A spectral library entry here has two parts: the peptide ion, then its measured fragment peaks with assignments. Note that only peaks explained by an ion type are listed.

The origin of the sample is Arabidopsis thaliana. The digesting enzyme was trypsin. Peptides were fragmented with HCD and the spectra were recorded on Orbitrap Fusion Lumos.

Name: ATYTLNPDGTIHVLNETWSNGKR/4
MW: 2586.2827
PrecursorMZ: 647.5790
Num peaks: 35
159.091 229 imm. W
173.091 262 b2
175.118 154 y1
187.143 311 TL-28 internal
215.138 260 TL internal
228.133 141 LN internal
237.123 301 TY-28 internal
247.107 164 TY-18 internal
265.117 212 TY internal
318.143 159 b3-18
329.182 82 TLN internal
419.192 107 b4-18
437.202 101 b4
474.273 93 y4
561.310 361 y5
621.300 126 PDGTIH internal
641.995 592 y17(3+)
652.339 75 y11(2+)
680.012 79 y18(3+)
680.343 110 y18(3+) 13C
720.873 176 y12(2+)
721.372 203 y12(2+) 13C
747.391 304 y6
848.439 236 y7
856.451 288 y15(2+)
913.965 186 y16(2+)
914.464 230 y16(2+) 13C
953.482 92 y17-18(2+)
962.491 999 y17(2+)
977.479 98 y8
1019.512 265 y18(2+)
1091.527 253 y9
1204.612 269 y10
1303.678 115 y11
1440.739 106 y12
Reliability: 99%